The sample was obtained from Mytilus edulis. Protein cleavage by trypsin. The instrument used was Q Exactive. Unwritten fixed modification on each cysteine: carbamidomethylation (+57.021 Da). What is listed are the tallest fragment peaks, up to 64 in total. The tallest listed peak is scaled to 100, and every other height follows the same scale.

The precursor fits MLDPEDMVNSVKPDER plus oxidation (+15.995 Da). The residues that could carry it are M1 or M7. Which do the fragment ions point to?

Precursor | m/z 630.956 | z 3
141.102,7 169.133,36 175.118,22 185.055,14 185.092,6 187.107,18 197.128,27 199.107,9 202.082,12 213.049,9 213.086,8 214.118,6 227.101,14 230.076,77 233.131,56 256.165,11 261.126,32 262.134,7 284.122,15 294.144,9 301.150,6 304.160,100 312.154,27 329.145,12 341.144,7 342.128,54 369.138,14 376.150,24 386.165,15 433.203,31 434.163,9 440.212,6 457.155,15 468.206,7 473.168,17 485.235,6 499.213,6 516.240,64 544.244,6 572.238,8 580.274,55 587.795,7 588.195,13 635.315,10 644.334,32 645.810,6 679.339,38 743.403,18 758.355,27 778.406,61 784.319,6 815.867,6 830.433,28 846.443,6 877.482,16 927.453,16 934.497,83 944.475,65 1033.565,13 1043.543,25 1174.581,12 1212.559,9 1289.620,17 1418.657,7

What is seen for b2 at 261.126, b3 at 376.150 and y13 2+ at 758.355 fits M1 and does not fit M7. The site turns out to be M1: M[Oxidation]LDPEDMVNSVKPDER.

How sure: 99%
Peak labels:
304.160	y2
944.475	y8
516.240	y4
233.131	a2
342.128	int. DPE
261.126	b2
644.334	y5
830.433	y7
197.128	b2-CH4SO
312.154	b3-CH4SO
758.355	y13 2+
1043.543	y9
376.150	b3
175.118	y1
743.403	y6
187.107	int. SV
473.168	int. PEDM
1289.620	y11
927.453	y8-NH3
457.155	int. DPED
227.101	int. PE
1174.581	y10
202.082	int. NS
199.107	int. PE-CO
572.238	int. PEDMV
213.086	int. DP
1418.657	y12
587.795	y10 2+
301.150	int. VNS
544.244	y14 3+
214.118	int. VN
185.092	int. DP-CO
815.867	y14 2+
784.319	b7-CH4SO
499.213	y4-NH3
Apparently also in the isolation window: DNVGVVVFGNDK [z=2] - b2 230.076, b3 329.145, b4 386.165, y4 433.203, b5 485.235, y5 580.274, y6 679.339, y7 778.406, y9 934.497, y10 1033.565